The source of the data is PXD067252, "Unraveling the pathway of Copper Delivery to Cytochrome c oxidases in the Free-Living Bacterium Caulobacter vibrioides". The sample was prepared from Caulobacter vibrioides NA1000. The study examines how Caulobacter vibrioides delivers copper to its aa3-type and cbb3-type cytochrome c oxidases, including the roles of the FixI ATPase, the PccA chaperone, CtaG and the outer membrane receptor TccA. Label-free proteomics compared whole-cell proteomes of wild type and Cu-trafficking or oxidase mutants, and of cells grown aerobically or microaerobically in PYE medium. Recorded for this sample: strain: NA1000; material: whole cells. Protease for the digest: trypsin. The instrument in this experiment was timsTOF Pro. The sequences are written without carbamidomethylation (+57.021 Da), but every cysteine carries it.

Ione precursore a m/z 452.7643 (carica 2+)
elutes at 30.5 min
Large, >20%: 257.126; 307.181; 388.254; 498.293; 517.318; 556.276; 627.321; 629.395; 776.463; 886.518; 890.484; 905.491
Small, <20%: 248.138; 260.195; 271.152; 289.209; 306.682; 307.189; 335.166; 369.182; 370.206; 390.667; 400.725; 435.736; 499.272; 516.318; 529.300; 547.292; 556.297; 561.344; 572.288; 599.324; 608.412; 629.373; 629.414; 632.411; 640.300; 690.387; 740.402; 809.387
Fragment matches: 629.40 -> y6 | 388.25 -> y4 | 776.46 -> y7 | 627.32 -> b6-18 | 248.14 -> a2 | 370.21 -> LQGA internal | 260.20 -> y2 | 740.40 -> b7-18
Peptide matches:
#1 QFLQGALK, 0.99
Modified residues: none; Calculated mass: 903.5178 Da; Precursor mass error: -4.1 ppm; Explained intensity: 32%; Bonds covered: 4 of 7; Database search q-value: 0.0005; Residues the ladder does not order: L3-Q4, G5-A6, L7-K8